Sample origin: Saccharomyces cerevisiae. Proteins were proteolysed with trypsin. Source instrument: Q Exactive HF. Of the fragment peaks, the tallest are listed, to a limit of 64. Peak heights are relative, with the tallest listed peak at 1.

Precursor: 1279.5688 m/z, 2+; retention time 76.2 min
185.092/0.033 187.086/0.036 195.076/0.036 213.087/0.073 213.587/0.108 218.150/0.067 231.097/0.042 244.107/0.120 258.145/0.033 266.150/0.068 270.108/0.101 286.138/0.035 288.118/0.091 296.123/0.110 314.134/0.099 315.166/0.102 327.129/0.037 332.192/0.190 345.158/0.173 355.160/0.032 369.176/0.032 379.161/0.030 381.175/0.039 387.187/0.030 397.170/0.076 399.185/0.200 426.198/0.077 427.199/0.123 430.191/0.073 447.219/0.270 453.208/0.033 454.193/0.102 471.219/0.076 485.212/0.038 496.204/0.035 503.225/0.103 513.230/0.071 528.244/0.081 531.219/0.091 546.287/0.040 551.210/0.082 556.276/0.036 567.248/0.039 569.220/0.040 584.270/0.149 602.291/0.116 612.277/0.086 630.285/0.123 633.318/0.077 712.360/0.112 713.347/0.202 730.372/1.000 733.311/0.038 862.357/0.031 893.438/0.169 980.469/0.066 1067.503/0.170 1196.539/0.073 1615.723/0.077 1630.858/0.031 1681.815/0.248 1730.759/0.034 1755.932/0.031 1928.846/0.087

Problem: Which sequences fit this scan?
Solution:
  VGETGWPTDGTNFESSYPSVDNAK: firm, 99%

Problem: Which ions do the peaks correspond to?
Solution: 730.37 is y7, 447.22 is y4, 713.35 is y7-NH3, 399.19 is PSVD internal, 332.19 is y3, 345.16 is TGW internal, 1067.50 is y10, 893.44 is y8, 584.27 is PSVDNA internal, 630.29 is b6, 244.11 is GW internal, 602.29 is a6, 712.36 is y7-H2O, 296.12 is PTD-H2O internal, 315.17 is y3-NH3, 270.11 is GET-H2O internal, 314.13 is PTD internal, 288.12 is GET internal, 1928.85 is y18, 612.28 is b6-H2O, 1615.72 is y15, 633.32 is y6, 426.20 is b5-H2O, 213.09 is ET-H2O internal, 430.19 is y4-NH3, 1196.54 is y11, 513.23 is PSVDN internal, 218.15 is y2, 980.47 is y9, 231.10 is ET internal, 546.29 is y5, 286.14 is b3, 1730.76 is y16, 258.15 is a3, 185.09 is PS internal, 369.18 is b4-H2O, 387.19 is b4

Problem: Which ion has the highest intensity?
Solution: At m/z 730.372: y7, corresponding to the last 7 residues (PSVDNAK), charge 1+.

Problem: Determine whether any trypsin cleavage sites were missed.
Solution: Zero.

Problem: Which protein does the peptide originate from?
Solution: Glucan 1,3-beta-glucosidase (BGL2, P15703), residues 231 to 254.

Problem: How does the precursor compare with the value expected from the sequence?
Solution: Theoretical m/z 1279.5695; mass error -0.6 ppm.